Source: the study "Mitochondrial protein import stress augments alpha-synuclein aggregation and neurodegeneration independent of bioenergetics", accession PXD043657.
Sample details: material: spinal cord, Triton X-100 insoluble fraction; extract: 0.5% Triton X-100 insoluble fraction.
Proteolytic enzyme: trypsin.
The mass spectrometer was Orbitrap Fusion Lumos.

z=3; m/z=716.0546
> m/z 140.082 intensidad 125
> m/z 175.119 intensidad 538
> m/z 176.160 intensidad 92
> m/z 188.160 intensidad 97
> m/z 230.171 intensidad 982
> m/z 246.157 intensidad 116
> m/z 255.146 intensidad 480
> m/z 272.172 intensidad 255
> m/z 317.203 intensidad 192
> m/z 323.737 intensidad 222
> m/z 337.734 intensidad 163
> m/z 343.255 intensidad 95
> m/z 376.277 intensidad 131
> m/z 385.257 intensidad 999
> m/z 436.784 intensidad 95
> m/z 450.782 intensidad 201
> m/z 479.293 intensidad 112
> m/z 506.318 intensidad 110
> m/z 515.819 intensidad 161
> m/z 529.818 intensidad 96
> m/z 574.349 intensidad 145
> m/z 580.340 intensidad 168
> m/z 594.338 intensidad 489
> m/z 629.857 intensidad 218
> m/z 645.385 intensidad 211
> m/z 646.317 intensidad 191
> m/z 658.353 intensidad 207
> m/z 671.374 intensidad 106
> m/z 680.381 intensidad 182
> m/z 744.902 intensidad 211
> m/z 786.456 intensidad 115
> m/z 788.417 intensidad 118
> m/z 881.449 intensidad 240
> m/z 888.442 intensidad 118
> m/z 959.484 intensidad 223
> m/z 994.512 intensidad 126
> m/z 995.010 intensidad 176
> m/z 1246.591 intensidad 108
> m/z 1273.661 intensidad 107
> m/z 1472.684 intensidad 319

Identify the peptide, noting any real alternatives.
(tmt)-SK(tmt)PEGTEATESADLPR
Assignment confidence: secure, 99%

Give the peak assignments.
175.119 = y1 | 230.171 = cleaved tag | 255.146 = y2-NH3 | 272.172 = y2 | 317.203 = b1 | 337.734 = b2++ | 385.257 = y3 | 450.782 = b4++ | 479.293 = b5++ | 529.818 = b6++ | 594.338 = b7++ | 629.857 = b8++ | 658.353 = y6 | 671.374 = b9-H2O++ | 680.381 = b9++ | 744.902 = b10++ | 788.417 = b11++ | 881.449 = b13++ | 888.442 = y8 | 959.484 = y9 | 1246.591 = y12 | 1472.684 = y14